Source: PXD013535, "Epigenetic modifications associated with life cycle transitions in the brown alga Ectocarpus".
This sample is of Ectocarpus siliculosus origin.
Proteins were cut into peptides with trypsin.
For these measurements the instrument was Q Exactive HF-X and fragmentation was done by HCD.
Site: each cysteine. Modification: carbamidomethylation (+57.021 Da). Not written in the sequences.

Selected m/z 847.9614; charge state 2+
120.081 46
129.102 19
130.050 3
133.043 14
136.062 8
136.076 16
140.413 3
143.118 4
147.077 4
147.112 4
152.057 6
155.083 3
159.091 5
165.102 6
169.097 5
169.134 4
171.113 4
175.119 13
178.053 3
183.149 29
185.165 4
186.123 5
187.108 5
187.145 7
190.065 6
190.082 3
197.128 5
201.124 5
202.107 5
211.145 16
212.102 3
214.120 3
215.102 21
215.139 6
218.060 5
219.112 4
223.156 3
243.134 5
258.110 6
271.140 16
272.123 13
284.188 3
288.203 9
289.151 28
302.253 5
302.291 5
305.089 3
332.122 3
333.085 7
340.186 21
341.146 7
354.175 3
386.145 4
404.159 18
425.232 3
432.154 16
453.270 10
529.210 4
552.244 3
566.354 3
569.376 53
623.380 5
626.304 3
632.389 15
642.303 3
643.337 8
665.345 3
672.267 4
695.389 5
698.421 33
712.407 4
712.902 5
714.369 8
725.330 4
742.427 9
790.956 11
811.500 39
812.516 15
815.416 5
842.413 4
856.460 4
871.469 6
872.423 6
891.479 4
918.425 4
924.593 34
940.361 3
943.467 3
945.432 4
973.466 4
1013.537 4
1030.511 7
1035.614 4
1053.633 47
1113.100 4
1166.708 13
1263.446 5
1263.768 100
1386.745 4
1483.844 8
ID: VN[Deamidated]GCPIELLEPAILR
Estimated confidence: 98%
Also possible: none found
Mods: deamidation on N2; Error: +0.6 ppm; Intensity explained: 58%; Bond coverage: 11 of 14; Protein: 40S ribosomal protein S16 (Esi_0188_0002, D7FPA4); Residues: 34-48; Organism: Ectocarpus siliculosus
What each peak is: immonium C(cam) (133.04) | int. PA (169.10) | y1 (175.12) | int. PI-CO (183.15) | a2 (187.11) | int. GC-CO (190.07) | int. PI (211.15) | b2 (215.10) | int. IE-CO (215.14) | int. GC (218.06) | int. IE (243.13) | b3 (272.12) | y2 (288.20) | int. N[Deamidated]GC (333.09) | int. PIE (340.19) | a4 (404.16) | b4 (432.15) | int. PIEL (453.27) | b5 (529.21) | int. PIELL (566.35) | y5 (569.38) | y11-H2O++ (623.38) | y11++ (632.39) | b6 (642.30) | y6 (698.42) | y12++ (712.41) | y12++ 13C (712.90) | y7 (811.50) | y8 (924.59) | y9-H2O (1035.61) | y9 (1053.63) | y10 (1166.71) | y11 (1263.77)